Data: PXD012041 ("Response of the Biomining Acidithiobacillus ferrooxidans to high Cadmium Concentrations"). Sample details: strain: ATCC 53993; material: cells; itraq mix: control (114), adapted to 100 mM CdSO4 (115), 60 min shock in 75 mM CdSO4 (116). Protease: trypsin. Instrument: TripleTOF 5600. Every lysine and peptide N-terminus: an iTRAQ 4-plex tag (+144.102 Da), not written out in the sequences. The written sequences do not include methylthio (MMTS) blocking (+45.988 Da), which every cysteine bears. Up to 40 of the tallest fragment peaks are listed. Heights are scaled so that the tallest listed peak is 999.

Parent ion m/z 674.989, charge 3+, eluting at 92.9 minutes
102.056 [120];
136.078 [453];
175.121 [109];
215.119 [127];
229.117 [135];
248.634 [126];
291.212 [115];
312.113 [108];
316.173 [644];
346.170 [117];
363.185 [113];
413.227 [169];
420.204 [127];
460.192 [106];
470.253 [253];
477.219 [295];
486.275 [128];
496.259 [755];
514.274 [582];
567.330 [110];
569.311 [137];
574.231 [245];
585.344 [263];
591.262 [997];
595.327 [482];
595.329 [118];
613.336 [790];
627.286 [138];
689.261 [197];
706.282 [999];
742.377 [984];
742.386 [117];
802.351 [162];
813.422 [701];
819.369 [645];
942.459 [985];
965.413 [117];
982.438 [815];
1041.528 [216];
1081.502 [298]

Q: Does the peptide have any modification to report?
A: No reportable modification.

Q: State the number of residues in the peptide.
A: 18 amino acid residues.

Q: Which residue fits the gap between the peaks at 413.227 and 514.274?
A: They sit 101.047 apart, and that matches threonine (T) (residue mass 101.048).

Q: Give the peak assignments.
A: 175.121 -> y1; 363.185 -> y3; 420.204 -> y4; 477.219 -> y5; 591.262 -> y6; 706.282 -> y7; 819.369 -> y8; 982.438 -> y9; 1081.502 -> y10; 316.173 -> b2; 413.227 -> b3; 514.274 -> b4; 613.336 -> b5; 742.386 -> b6; 813.422 -> b7; 942.459 -> b8; 1041.528 -> b9; 460.192 -> y5-NH3; 574.231 -> y6-NH3; 689.261 -> y7-NH3; 802.351 -> y8-NH3; 965.413 -> y9-NH3; 496.259 -> b4-H2O; 595.329 -> b5-H2O; 486.275 -> a4; 585.344 -> a5; 229.117 -> internal-VE; 102.056 -> immonium E; 136.078 -> immonium Y

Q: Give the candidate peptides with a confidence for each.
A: GNPTVEAEVYLDNGGMGR
Conf.: 0.99

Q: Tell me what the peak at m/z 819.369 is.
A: The peak at m/z 819.369 comes from y8, that is, the last 8 residues (LDNGGMGR), charge 1+.

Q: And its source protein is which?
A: Enolase (eno, B5EPM7), residues 17 to 34.

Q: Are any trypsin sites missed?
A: Missed cleavages: none.